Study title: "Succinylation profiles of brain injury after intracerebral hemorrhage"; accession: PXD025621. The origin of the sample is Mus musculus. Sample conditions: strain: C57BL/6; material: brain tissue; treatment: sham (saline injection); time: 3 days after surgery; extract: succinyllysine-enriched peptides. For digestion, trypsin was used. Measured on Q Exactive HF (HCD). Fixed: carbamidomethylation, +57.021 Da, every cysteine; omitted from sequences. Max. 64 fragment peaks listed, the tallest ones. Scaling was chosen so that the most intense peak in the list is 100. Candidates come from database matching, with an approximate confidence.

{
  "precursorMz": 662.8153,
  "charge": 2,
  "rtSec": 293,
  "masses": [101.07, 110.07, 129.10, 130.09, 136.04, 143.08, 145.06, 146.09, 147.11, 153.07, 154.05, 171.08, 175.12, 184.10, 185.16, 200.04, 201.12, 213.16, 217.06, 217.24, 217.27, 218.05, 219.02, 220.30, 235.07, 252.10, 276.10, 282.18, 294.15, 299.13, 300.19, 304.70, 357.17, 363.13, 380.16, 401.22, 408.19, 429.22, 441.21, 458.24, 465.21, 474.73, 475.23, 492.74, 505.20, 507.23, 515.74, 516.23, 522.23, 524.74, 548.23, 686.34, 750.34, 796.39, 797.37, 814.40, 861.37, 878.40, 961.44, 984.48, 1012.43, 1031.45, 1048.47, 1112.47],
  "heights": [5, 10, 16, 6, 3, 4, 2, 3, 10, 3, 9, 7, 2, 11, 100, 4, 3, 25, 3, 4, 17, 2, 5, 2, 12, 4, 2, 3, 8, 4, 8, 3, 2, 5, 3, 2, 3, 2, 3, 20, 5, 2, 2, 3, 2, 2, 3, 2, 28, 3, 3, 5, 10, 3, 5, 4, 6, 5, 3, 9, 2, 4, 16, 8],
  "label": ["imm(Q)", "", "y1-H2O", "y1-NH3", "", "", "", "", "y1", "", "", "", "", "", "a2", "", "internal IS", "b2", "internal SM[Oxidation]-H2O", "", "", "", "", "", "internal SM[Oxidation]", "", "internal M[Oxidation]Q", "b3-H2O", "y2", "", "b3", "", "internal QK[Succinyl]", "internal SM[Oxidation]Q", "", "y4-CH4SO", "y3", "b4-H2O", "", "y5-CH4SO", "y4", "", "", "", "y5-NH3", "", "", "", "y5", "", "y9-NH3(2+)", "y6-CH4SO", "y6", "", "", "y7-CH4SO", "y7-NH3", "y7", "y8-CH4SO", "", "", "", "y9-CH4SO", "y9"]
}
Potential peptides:
1. VISM[Oxidation]QK[Succinyl]GGNM[Oxidation]K, probability 99%
Theoretical neutral mass: 1323.6163 Da; Precursor mass error: -0.2 ppm; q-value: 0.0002; Measured neutral mass: 1323.616 Da; Stretches of unproven order: V1-I2